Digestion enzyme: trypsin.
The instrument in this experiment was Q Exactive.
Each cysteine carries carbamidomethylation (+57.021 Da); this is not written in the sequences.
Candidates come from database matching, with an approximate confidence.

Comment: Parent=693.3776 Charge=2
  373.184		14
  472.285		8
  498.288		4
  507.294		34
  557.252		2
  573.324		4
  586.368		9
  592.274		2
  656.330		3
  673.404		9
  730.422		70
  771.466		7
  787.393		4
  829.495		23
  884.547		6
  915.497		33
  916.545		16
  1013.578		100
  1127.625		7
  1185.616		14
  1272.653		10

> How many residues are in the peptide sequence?
A total of 15 residues.

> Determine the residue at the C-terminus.
Arginine [R].

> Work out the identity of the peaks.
{"y6": 586.368, "y7 +S": 673.404, "y8 +G": 730.422, "y9 +V": 829.495, "y11 +PS": 1013.578, "y11^2": 507.294, "y13 +GD": 1185.616, "y14 +S": 1272.653, "b6": 557.252, "b7 +V": 656.330, "y11-H2O^2": 498.288}

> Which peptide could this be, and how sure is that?
LSGDPSVGSGVAALR (near certain, 99%)

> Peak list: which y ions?
y6, y7, y8, y9, y11, y13 and y14.

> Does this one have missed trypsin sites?
It has none.